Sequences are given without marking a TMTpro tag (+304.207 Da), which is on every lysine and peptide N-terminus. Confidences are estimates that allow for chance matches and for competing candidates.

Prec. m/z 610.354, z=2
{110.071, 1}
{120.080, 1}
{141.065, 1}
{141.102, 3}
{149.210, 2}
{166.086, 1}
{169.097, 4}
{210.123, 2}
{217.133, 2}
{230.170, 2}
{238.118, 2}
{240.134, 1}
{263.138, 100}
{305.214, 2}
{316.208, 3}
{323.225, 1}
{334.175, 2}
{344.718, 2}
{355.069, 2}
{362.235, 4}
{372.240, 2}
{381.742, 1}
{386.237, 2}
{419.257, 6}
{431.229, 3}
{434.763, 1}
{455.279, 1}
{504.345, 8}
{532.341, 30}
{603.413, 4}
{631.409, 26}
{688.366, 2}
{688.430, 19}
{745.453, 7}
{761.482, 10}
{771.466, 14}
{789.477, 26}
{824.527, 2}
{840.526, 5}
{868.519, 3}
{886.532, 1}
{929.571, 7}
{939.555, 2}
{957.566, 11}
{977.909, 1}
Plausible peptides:
1. GGLVGTPAPF (confidence 99%)
Elemental formula: C51[13C]7H91N11[15N]2O15
Monoisotopic mass: 1218.6933 Da
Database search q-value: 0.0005
Fragment annotation: 166.086 is y1, 263.138 is y2, 334.175 is y3, 431.229 is y4, 688.366 is y7, 362.235 is b1, 419.257 is b2, 532.341 is b3, 631.409 is b4, 688.430 is b5, 789.477 is b6, 886.532 is b7, 957.566 is b8, 771.466 is b6-H2O, 868.519 is b7-H2O, 939.555 is b8-H2O, 504.345 is a3, 603.413 is a4, 761.482 is a6, 929.571 is a8, 141.102 is int. PA-CO, 169.097 is int. PA, 120.080 is F immonium, 305.214 is whole tag

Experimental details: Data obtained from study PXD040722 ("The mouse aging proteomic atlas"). The sample was taken from Mus musculus. Sample conditions: strain: C57BL/6J; genotype: wild type; mixed in run: ages 6, 15, 24 and 30 months. The proteins had been digested by trypsin. Data were collected on Orbitrap Fusion Lumos.